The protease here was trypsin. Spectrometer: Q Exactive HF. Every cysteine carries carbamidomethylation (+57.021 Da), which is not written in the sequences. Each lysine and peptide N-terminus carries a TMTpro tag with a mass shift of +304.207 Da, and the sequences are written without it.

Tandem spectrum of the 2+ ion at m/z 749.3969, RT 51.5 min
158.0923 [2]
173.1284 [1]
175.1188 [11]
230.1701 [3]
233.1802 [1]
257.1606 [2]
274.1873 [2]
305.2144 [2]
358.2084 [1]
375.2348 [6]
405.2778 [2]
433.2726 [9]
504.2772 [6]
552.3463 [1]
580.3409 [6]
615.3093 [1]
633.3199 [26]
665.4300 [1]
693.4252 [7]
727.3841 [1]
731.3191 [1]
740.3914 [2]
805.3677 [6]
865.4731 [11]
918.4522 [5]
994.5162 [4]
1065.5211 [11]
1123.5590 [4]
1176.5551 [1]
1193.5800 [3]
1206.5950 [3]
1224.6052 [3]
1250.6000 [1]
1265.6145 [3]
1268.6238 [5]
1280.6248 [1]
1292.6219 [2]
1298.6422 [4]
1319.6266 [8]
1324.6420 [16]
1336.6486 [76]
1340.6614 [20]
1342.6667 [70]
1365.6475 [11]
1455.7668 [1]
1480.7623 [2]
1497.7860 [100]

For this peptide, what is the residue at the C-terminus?
Arginine (R).

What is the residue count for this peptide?
The peptide has 10 residues.

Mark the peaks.
175.1188 = y1 +R, 274.1873 = y2 +V, 375.2348 = y3 +T, 504.2772 = y4 +E, 633.3199 = y5 +E, 805.3677 = y7 +GD, 918.4522 = y8 +L, 1065.5211 = y9 +F, 433.2726 = b1 +Q, 580.3409 = b2 +F, 693.4252 = b3 +L, 865.4731 = b5 +GD, 994.5162 = b6 +E, 1123.5590 = b7 +E, 1224.6052 = b8 +T, 158.0923 = y1-NH3, 257.1606 = y2-NH3, 358.2084 = y3-NH3, 615.3093 = y5-H2O, 731.3191 = y6-NH3, 1206.5950 = b8-H2O, 405.2778 = a1, 552.3463 = a2, 665.4300 = a3, 740.3914 = parent-H2O 2+, 1497.7860 = parent, 305.2144 = intact tag

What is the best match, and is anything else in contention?
QFLGDEETVR
Match probability: 99%
Runners-up: none